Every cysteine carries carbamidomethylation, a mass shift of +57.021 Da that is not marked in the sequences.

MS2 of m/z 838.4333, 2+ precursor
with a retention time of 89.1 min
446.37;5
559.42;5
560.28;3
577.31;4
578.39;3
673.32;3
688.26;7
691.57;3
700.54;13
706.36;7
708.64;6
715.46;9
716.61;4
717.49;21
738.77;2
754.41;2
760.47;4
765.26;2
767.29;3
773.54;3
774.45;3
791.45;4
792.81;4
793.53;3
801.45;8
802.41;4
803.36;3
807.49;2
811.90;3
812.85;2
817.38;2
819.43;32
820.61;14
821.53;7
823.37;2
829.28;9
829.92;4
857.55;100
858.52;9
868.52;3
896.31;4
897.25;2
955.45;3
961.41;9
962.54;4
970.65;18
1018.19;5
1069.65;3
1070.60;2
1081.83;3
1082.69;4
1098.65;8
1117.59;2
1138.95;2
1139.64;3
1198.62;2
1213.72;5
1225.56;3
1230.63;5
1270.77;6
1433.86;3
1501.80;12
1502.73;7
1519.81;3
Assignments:
y4 446.37
y5 559.42
y6 673.32
b6-H2O 688.26
b6 706.36
y13^2+ 717.49
y7 760.47
a7 791.45
b7-H2O 801.45
b7 819.43
b7 isotope 820.61
p-H2O^2+ 829.28
y8 857.55
y8 isotope 858.52
y9 970.65
y10 1098.65
b10 1117.59
b11 1230.63
y12 1270.77
y13 1433.86
b14 1501.80
b14 isotope 1502.73
Sequence: LEYGDQLPSNLSIAR
Assignment confidence: confident
PTMs: none
Theoretical neutral mass: 1674.8577 Da
Precursor error: -3.4 ppm
Matched intensity: 65%
Organism: Staphylococcus aureus
Precursor neutral mass: 1674.852 Da
Order not shown by the fragments: L1-E2, G4-D5, S12-A14

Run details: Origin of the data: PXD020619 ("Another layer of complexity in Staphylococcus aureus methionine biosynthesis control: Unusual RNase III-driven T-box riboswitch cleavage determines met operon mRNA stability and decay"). The biological source of the sample is Staphylococcus aureus subsp. aureus str. Newman. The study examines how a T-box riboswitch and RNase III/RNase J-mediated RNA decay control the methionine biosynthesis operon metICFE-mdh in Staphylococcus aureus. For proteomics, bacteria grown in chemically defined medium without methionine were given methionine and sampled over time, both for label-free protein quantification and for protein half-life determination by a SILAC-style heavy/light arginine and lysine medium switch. Cleaved with trypsin. Fragmented using CID. Fragments were measured at unit resolution, so match them within 0.5 m/z.